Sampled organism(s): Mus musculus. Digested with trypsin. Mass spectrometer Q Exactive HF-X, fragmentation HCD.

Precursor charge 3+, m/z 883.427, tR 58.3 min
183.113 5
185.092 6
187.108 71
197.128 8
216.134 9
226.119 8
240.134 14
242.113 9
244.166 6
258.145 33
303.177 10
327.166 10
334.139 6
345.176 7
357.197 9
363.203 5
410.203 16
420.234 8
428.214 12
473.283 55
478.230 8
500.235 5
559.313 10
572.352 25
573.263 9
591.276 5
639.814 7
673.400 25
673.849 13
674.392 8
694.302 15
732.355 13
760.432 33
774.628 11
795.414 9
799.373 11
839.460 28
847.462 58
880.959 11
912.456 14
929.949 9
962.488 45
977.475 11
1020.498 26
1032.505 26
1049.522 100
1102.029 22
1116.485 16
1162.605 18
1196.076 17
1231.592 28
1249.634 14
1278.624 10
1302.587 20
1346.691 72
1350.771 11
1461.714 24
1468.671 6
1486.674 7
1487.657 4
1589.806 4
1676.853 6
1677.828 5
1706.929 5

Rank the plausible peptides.
SVASTYSEFSKDPSLSDSSTVGLQR
Match confidence: 0.99

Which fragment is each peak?
internal-PS (185.092) | b2 (187.108) | internal-SK (216.134) | b3-H2O (240.134) | b3 (258.145) | y2 (303.177) | b4-H2O (327.166) | b4 (345.176) | internal-FSK (363.203) | b5-H2O (428.214) | y4 (473.283) | internal-FSKD (478.230) | internal-PSLSD (500.235) | y5 (572.352) | b6-H2O (591.276) | y6 (673.400) | y13^2 (673.849) | y7 (760.432) | y15^2 (795.414) | y8 (847.462) | y17^2 (912.456) | y9 (962.488) | y19^2 (1020.498) | y10-NH3 (1032.505) | y10 (1049.522) | y20^2 (1102.029) | y11 (1162.605) | y22^2 (1196.076) | y23^2 (1231.592) | y12 (1249.634) | b12 (1302.587) | y13 (1346.691) | y14 (1461.714) | b14-H2O (1468.671) | b14 (1486.674) | y15 (1589.806) | y16 (1676.853)